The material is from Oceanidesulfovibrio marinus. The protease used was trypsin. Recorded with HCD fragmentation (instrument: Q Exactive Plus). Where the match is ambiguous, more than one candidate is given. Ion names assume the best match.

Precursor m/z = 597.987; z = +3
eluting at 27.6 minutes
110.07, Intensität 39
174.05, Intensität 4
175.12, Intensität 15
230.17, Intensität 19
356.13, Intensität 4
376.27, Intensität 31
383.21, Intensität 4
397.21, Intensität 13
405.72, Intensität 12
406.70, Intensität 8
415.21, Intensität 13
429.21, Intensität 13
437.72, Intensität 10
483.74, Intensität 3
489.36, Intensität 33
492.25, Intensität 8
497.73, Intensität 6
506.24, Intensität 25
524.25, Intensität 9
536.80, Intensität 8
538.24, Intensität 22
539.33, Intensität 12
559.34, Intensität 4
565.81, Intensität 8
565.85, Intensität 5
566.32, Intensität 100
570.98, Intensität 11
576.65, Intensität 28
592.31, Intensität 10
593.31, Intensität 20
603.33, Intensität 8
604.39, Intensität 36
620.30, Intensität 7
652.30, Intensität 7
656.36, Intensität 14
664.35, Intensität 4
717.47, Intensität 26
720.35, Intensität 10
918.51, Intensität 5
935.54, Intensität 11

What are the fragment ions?
376.27,y1
489.36,y2
604.39,y3
717.47,y4
935.54,y5
536.80,y6++
720.35,b5
429.21,b6++
538.24,b7++
652.30,b9++
918.51,y5-NH3
656.36,b5-CH4SO
576.65,p-CH4SO+++
592.31,p-NH3+++
356.13,internal HW[Dioxidation]
110.07,imm. H
230.17,whole tag

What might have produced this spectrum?
[TMT6plex]-GAM[Oxidation]TNHW[Dioxidation]IDIK[TMT6plex]
Confidence in the match: probable, 90%
Runners-up: -

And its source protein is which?
Formate dehydrogenase-N subunit alpha (fdnG, A0ABX6NFB8), residues 204 to 214.

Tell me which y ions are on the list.
y1, y2, y3, y4, y5 and y6.

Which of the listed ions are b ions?
b5, b6, b7 and b9.